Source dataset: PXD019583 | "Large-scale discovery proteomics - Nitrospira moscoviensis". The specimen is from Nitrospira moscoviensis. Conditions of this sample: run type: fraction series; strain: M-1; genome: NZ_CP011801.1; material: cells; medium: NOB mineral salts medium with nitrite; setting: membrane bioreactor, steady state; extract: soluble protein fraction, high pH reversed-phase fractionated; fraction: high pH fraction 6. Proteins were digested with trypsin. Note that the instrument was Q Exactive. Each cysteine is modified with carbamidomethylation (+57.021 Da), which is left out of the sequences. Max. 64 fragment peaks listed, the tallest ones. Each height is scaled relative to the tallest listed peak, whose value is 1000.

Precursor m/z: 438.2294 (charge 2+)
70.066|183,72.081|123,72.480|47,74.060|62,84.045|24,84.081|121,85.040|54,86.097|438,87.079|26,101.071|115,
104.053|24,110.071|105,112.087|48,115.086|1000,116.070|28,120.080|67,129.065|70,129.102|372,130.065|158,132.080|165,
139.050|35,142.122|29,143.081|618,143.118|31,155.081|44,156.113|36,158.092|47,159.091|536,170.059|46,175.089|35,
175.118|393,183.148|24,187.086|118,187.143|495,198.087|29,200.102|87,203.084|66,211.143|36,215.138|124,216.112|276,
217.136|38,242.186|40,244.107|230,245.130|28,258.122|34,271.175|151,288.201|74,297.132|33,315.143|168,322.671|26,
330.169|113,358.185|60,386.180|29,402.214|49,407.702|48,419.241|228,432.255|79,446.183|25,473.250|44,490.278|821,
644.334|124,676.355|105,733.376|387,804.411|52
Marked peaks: 175.12 (y1 +R); 288.20 (y2 +I); 419.24 (y3 +M); 490.28 (y4 +A); 676.36 (y5 +W); 733.38 (y6 +G); 804.41 (y7 +A); 143.08 (b2 +AA); 200.10 (b3 +G); 386.18 (b4 +W); 158.09 (y1-NH3); 271.18 (y2-NH3); 402.21 (y3-NH3); 473.25 (y4-NH3); 330.17 (y5-NH3^2); 115.09 (a2); 358.19 (a4); 101.07 (int. AG-CO); 129.07 (int. AG); 175.09 (int. AM-CO); 203.08 (int. AM); 216.11 (int. GW-CO); 217.14 (int. MI-CO); 244.11 (int. GW); 245.13 (int. MI); 258.12 (int. WA); 315.14 (int. AGW); 446.18 (int. GWAM); 86.10 (immonium L/I); 104.05 (immonium M); 112.09 (immonium R-NH3); 159.09 (immonium W)
Candidate: AAGWAMIR
Match probability: 0.99
Other possibilities: n/a
Modifications: none
Calculated mass: 874.4483 Da
Precursor mass error: -4.7 ppm
Share of listed intensity explained: 69%
Backbone bonds with an ion: 7 of 7
Protein: Putative nitrate ABC transporter, nitrate binding protein NrtA (NITMOv2_1271, A0A0K2GA00)
Residues: 139-146
Stretches of unproven order: none